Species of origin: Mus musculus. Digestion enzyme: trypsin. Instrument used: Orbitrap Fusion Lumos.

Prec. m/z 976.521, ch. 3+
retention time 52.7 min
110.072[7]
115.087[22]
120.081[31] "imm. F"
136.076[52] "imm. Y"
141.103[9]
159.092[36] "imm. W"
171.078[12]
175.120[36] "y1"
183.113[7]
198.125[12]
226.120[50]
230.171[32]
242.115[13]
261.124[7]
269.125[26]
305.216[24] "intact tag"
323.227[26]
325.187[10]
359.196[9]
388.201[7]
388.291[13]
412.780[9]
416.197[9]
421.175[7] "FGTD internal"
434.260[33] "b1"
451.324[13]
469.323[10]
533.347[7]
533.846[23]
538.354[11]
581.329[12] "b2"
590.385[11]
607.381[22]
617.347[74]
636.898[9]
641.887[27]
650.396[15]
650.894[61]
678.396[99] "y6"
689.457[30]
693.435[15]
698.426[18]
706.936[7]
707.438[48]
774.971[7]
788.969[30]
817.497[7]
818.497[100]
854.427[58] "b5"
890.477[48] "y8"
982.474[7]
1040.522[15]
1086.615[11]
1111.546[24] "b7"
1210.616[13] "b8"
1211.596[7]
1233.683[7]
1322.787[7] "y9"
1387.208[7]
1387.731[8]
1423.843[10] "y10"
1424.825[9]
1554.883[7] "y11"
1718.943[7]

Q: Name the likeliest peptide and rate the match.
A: (+304.21)-EFGTDWAVYMTK(+304.21)PDGTFVVR
Certainty: secure

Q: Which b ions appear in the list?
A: b1, b2, b5, b7 and b8.

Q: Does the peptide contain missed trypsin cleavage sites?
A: No site was missed.